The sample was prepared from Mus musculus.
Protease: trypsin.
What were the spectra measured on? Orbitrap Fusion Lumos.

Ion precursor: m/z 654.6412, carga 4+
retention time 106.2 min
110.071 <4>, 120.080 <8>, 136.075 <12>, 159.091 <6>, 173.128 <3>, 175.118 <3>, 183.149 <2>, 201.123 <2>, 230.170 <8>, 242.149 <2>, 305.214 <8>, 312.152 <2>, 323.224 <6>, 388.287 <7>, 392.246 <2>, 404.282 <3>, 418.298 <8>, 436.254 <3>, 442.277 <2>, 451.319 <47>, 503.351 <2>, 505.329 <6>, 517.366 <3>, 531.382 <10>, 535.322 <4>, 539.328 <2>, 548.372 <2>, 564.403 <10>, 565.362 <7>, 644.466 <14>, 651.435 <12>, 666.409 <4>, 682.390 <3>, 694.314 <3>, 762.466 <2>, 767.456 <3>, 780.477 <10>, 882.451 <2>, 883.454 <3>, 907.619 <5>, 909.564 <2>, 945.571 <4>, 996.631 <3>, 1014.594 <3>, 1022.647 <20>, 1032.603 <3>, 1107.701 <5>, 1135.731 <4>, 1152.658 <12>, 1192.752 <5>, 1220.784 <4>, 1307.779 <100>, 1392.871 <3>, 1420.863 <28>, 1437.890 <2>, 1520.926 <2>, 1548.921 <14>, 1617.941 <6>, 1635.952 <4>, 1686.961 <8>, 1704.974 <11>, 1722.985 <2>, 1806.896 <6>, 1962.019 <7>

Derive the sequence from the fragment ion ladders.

The neutral mass calculated from the precursor m/z 654.6412 and charge 4+ is 2614.536 Da.

Reading from the C-terminal end, the y series starts at water plus a proton (19.018):
y1 451.319: +432.301 = K(+304.21)
y2 564.403: +113.084 = L/I
y3 651.435: +87.032 = S
y4 780.477: +129.042 = E
Between the last y ion and the whole peptide (MH+): 1835.07 = a gap, left open

b ions in order from the N-terminus, measured from a proton (1.007):
b? 907.619: +906.612 = a gap, left open
b? 1022.647: +115.028 = D
b? 1135.731: +113.084 = L/I
b? 1192.752: +57.021 = G
b? 1307.779: +115.027 = D
b? 1420.863: +113.084 = L/I
b? 1548.921: +128.058 = Q
b? 1635.952: +87.031 = S
b? 1722.985: +87.033 = S

b 1722.985 plus y 780.477 differs from the neutral mass plus two protons by 113.09 = L/I

Together the steps give <gap 906.612>DLGDLQSSLESLK(tmtpro), with each open stretch written as its mass. Leu and Ile weigh the same, so both are written L.

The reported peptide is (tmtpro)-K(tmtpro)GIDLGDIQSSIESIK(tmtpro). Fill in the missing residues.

(tmtpro)-K(tmtpro)GI weighs 906.615, for the gap of 906.612.
Calculated mass 2614.536 Da; observed 2614.536 Da.

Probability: 0.99
Peak labels:
173.128: int. SI-CO
201.123: int. SI
242.149: int. IQ
305.214: whole tag
451.319: y1
564.403: y2
651.435: y3
762.466: y4-H2O
780.477: y4
907.619: b3
1022.647: b4
1135.731: b5
1192.752: b6
1307.779: b7
1392.871: a8
1420.863: b8
1520.926: a9
1548.921: b9
1617.941: b10-H2O
1635.952: b10
1704.974: b11-H2O
1722.985: b11